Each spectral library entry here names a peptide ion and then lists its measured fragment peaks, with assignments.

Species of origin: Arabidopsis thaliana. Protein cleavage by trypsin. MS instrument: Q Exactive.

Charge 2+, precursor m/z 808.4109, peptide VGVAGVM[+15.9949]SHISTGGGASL
356.236 ... 29
384.221 ... 31 b5
455.305 ... 15
483.280 ... 10
500.235 ... 11
536.252 ... 15
554.323 ... 10
571.268 ... 27
586.293 ... 16
600.294 ... 10
614.295 ... 22
631.313 ... 12 y8-18
641.308 ... 15
649.319 ... 22 y8
654.832 ... 12 b15-18^2
663.833 ... 27 b15^2
668.347 ... 11
684.348 ... 12
698.333 ... 17
707.807 ... 32
712.342 ... 22
716.420 ... 11
762.408 ... 13 y9
768.372 ... 11
799.399 ... 23 parent-18^2
813.654 ... 12
829.388 ... 15
836.402 ... 16 b9-18
854.417 ... 22 b9
899.440 ... 17
915.404 ... 11
939.507 ... 16 a10
967.504 ... 53 b10
989.509 ... 29
1000.456 ... 22
1013.461 ... 52
1017.485 ... 17
1054.546 ... 23 b11
1071.491 ... 100
1135.544 ... 24
1142.527 ... 49
1227.609 ... 24
1230.530 ... 27
1233.580 ... 18
1269.627 ... 30 b14
1289.612 ... 69 y14
1296.654 ... 76 y15-64
1298.587 ... 32
1333.669 ... 22
1360.664 ... 75 y15
1397.678 ... 43 b16
P(correct): 95%
Competing matches: VGVAGVMSH[+15.9949]ISTGGGASL [5%]